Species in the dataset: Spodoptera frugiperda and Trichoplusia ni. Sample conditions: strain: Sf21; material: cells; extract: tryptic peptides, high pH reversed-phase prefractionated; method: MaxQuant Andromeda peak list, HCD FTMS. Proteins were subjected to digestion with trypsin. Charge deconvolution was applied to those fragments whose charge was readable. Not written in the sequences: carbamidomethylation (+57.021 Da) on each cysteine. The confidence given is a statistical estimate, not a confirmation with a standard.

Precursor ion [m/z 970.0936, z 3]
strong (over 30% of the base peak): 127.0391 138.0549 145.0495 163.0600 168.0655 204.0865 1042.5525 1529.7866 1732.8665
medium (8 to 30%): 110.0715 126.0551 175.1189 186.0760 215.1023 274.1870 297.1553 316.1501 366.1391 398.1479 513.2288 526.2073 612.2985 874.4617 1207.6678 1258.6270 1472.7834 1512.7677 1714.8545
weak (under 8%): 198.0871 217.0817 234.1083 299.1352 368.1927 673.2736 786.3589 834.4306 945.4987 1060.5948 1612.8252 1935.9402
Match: EMHQFLIN[+1378.4757]QTLR [probable]
PTMs: an N-glycan of composition HexNAc2Hex6 on N8
Calculated mass: 2907.2577 Da
Error: +0.4 ppm
Bond coverage: 5 of 11
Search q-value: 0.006
Order not shown by the fragments: E1-H3, I7-L11
Marked peaks: 110.0715 imm(H), 138.0549 oxonium HexNAc fragment, 168.0655 oxonium HexNAc-2H2O, 175.1189 y1, 186.0760 oxonium HexNAc-H2O, 204.0865 oxonium HexNAc, 366.1391 oxonium HexHexNAc, 398.1479 b3, 526.2073 b4, 673.2736 b5, 786.3589 b6, 1529.7866 Y0, 1732.8665 Y1, 1935.9402 Y2